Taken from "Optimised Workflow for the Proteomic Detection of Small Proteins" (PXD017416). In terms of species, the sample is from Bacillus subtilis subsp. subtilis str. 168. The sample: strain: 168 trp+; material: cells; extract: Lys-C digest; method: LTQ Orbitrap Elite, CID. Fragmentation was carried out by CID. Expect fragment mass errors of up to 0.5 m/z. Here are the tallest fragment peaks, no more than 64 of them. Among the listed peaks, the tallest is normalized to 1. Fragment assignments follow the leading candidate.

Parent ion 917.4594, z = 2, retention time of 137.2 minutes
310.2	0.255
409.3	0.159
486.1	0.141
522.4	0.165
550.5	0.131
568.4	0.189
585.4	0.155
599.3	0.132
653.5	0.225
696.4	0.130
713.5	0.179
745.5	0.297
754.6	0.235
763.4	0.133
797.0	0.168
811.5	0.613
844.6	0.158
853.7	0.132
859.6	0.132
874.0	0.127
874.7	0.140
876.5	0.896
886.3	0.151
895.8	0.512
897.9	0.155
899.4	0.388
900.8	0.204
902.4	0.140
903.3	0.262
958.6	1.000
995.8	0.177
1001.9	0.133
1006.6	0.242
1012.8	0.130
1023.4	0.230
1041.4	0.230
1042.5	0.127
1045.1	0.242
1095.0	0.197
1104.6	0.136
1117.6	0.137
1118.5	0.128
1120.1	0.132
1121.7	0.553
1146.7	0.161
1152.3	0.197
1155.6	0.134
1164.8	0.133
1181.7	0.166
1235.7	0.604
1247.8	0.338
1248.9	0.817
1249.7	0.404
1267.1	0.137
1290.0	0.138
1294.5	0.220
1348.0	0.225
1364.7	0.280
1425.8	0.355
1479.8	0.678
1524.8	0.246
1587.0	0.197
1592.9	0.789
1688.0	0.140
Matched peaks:
310.2	y2
409.3	y3
522.4	y4
653.5	y5
754.6	y6
811.5	y7
958.6	y8
1121.7	y9
1235.7	y10
1364.7	y11
1479.8	y12
1592.9	y13
797.0	y13²⁺
853.7	y14²⁺
599.3	b5
713.5	b6
876.5	b7
1023.4	b8
1181.7	b10
1425.8	b12
1524.8	b13
1104.6	y9-NH3
696.4	b6-NH3
1006.6	b8-NH3
1688.0	b14 or y14-H2O
Putative peptide: (cam)-ALLDENYFGTMLVYK
Confidence in the match: possible, 60%
Observed mass: 1832.904 Da